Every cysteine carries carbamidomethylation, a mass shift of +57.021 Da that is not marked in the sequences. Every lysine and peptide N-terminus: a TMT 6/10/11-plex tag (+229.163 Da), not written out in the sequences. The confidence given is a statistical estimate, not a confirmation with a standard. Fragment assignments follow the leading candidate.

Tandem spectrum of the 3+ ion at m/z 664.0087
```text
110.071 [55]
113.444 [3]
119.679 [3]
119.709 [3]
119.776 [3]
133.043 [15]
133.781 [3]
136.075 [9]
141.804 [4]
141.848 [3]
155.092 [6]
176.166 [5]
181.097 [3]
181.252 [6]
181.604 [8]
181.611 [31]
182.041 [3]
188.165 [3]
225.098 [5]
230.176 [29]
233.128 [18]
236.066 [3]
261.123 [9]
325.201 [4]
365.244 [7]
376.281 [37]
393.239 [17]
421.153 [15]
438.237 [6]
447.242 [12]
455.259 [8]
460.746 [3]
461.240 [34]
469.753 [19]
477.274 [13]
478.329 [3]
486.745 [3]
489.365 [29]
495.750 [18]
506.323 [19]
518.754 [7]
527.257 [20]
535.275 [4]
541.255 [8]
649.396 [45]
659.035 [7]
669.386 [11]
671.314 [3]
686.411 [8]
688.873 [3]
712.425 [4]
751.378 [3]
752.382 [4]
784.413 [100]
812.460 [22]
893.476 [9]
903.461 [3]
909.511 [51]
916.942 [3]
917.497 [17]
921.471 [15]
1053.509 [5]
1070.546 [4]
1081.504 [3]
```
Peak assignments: 376.281 [y1 +K]; 489.365 [y2 +L]; 649.396 [y3 +C]; 325.201 [y3^2+]; 812.460 [y4 +Y]; 909.511 [y5 +P]; 455.259 [y5^2+]; 535.275 [y6^2+ +C]; 393.239 [b1 +Y]; 506.323 [b2 +I]; 669.386 [b3 +Y]; 784.413 [b4 +D]; 921.471 [b5 +H]; 461.240 [b5^2+]; 1081.504 [b6 +C]; 541.255 [b6^2+]; 671.314 [b8^2+ +PY]; 903.461 [b5-H2O]; 365.244 [a1]; 478.329 [a2]; 893.476 [a5]; 1053.509 [a6]; 233.128 [int. PY-CO]; 261.123 [int. PY]; 110.071 [imm H]; 133.043 [imm C(cam)]; 136.075 [imm Y]
Matches:
  YIYDHCPYCLK: very high
Formula: C86[13C]8H138N18[15N]2O23S2
Mass error: +7.5 ppm
Bond coverage: 10 of 10
Source protein: Glutaredoxin 2 (grxB, P0AC61)
Residues the ladder does not order: none

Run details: The specimen is from Escherichia coli. The sample was digested using trypsin. Spectra were acquired by HCD fragmentation; the instrument was Orbitrap Fusion.